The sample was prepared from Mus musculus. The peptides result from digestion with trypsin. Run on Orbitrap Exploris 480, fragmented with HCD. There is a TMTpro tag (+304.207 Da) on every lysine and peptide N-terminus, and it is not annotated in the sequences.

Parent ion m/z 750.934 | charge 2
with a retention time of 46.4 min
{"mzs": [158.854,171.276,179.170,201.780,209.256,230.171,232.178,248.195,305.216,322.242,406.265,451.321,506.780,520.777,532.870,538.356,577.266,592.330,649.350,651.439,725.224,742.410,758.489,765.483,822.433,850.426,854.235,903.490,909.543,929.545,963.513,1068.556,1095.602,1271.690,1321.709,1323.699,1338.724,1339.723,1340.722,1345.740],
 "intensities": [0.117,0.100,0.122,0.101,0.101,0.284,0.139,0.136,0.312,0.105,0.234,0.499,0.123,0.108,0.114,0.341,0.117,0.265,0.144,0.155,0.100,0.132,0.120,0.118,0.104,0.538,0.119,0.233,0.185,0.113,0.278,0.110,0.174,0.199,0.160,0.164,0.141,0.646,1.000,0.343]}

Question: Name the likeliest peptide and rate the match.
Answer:
- TGEGSNLSK, probability 99%

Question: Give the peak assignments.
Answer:
850.43 b6
451.32 y1
538.36 y2
305.22 tag ion
963.51 b7
592.33 b3
406.27 b1
909.54 y6
1095.60 y8
651.44 y3
649.35 b4
765.48 y4
822.43 a6